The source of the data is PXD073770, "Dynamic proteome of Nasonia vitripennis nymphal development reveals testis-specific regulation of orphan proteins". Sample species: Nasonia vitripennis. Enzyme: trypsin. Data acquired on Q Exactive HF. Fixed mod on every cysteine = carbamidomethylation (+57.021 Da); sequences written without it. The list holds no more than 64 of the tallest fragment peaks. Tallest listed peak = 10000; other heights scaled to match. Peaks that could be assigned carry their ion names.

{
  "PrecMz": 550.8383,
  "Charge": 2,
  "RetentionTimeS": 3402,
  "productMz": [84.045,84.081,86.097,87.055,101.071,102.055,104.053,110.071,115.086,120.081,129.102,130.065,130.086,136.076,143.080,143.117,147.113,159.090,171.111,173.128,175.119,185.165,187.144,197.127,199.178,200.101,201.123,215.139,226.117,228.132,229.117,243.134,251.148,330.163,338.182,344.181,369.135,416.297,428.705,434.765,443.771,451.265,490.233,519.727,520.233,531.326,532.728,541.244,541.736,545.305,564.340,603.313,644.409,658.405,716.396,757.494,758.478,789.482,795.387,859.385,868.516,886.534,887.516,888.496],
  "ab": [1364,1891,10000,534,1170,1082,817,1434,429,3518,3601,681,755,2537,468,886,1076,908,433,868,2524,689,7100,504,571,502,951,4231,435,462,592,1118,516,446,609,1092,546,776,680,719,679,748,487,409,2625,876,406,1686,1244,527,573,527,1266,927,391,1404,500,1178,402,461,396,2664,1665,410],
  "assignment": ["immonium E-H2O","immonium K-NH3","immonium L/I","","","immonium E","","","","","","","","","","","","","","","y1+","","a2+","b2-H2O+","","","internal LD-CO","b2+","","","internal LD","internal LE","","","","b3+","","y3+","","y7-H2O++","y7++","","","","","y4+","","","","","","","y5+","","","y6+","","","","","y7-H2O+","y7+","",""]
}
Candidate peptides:
- TLELLDKIR (99%)
Modified residues: none; Molecular formula: C49H89N13O15; Calculated mass: 1099.6601 Da; Mass error: +1.8 ppm; Cleavages seen: 6 of 8; Precursor neutral mass: 1099.662 Da